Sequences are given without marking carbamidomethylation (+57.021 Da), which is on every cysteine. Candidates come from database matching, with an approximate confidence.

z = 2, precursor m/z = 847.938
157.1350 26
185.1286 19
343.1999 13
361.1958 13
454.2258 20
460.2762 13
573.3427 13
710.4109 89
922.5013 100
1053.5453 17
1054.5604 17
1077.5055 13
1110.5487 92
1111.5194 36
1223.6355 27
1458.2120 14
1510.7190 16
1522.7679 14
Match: ALGTELGMPDHIVWR
How sure: very strong
Next best: none in contention
Modified residues: none
Theoretical neutral mass: 1693.8610 Da
Explained intensity: 81%
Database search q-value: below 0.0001
From protein: GMP synthase [glutamine-hydrolyzing] (guaA, Q04JQ8)
Taxon: Streptococcus pneumoniae
Neutral mass: 1693.861 Da
Residues the ladder does not order: A1-L2, G3-T4, P9-D10, I12-V13, W14-R15
Interpreted peaks: 922.5013 y7 | 1110.5487 y9 | 710.4109 y5 | 1223.6355 y10 | 157.1350 a2 | 454.2258 b5-H2O | 185.1286 b2 | 1053.5453 y8 | 1510.7190 y13 | 573.3427 y4 | 343.1999 b4 | 361.1958 y2

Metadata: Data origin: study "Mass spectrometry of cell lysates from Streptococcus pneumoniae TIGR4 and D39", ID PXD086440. The study covers Streptococcus pneumoniae TIGR4 and Streptococcus pneumoniae D39. The protease here was trypsin. Source instrument: Q Exactive HF.